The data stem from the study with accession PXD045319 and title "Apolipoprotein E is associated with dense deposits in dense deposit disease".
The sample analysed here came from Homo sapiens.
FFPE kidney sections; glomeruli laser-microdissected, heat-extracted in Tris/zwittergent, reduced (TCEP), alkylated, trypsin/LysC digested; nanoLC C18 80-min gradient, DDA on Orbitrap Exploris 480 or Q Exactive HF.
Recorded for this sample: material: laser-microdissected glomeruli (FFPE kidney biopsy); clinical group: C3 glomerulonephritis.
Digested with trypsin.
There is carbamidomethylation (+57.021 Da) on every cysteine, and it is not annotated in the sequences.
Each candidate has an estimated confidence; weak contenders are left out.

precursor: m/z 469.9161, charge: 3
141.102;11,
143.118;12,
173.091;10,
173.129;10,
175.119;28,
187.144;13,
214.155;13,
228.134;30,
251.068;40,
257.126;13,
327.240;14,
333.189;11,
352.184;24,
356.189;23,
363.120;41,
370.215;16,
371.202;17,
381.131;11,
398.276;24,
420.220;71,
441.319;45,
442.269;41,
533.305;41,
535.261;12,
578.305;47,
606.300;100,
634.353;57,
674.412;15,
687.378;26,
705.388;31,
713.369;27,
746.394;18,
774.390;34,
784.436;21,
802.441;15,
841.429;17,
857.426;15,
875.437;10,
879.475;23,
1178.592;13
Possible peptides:
1) QRYSAPATLSSRA [0.99]
Mods: none; Formula: C59H98N20O20; Calculated mass: 1406.7266 Da; Intensity explained: 52%; Bond coverage: 7 of 12; Residues whose order the peaks leave open: Q1-S4, S11-A13
Assigned peaks: AT internal 173.09; y3 333.19; b6(2+) 352.18; y4 420.22; y5 533.31; b4 535.26; a5 578.31; b5 606.30; y6 634.35; y7-H2O 687.38; y7 705.39; a7 746.39; b7 774.39; y8-H2O 784.44; y8 802.44; b8-H2O 857.43; b8 875.44